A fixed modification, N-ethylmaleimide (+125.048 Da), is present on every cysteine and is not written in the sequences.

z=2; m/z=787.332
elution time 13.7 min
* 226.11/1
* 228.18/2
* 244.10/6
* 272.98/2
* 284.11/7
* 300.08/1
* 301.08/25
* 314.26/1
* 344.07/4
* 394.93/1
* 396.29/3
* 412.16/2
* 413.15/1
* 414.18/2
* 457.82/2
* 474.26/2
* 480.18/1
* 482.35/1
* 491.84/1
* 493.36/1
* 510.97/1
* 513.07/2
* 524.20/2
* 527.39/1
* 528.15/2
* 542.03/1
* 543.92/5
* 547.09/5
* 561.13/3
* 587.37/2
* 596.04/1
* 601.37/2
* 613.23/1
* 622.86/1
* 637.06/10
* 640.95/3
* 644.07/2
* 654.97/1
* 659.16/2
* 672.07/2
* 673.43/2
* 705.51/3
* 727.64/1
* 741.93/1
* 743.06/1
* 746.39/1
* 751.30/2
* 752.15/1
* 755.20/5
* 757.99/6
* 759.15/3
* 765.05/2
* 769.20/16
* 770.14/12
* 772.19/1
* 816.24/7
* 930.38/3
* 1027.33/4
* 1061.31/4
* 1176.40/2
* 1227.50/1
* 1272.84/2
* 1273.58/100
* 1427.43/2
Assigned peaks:
  547.09 y5
  816.24 y8
  930.38 y9
  1061.31 y10
  1273.58 y12
  637.06 y12²⁺
  301.08 b2
  513.07 b4
  757.99 b6
  1027.33 b9
  272.98 a2
  759.15 b6 13C
Peptide: YHPDMNPGDAEAEK
P(correct): 99%
Molecular formula: C66H96N18O25S; Matched intensity: 57%; Bond coverage: 5 of 13; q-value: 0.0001; Residues the ladder does not order: Y1-H2, P3-D4, P7-D9, A10-K14

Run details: The proteins underwent trypsin digestion. The fragmentation method was CID, and the measurements were made on Orbitrap Fusion Lumos. Low-resolution MS/MS; allow 0.5 m/z on fragment masses.